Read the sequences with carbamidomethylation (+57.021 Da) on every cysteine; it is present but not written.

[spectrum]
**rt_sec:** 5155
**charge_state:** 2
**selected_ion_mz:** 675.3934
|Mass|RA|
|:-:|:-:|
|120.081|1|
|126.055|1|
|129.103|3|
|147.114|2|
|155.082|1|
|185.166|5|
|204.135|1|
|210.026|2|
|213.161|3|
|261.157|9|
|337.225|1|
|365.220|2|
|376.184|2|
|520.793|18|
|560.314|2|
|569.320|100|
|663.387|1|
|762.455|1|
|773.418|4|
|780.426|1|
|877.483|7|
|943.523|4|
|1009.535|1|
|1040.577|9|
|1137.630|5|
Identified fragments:
m/z 147.114: y1 +K
m/z 204.135: y2 +G
m/z 261.157: y3 +G
m/z 376.184: y4 +D
m/z 773.418: y8
m/z 943.523: y10 +GI
m/z 1040.577: y11 +P
m/z 520.793: y11++
m/z 1137.630: y12 +P
m/z 569.320: y12++
m/z 213.161: b2 +LV
m/z 129.103: y1-H2O
m/z 560.314: y12-H2O++
m/z 185.166: a2
m/z 155.082: internal PG
m/z 365.220: internal PPGI
Candidate: LVPPGIGLQVDGGK (99%)
Modifications: none
Elemental formula: C61H104N16O18
Precursor error: +0.6 ppm
Matched intensity: 91%
Cleavages seen: 8 of 13
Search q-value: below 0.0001
Residues the ladder does not order: L1-V2, G5-I6, G7-V10

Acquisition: Proteins were cut into peptides with trypsin. MS instrument: Q Exactive.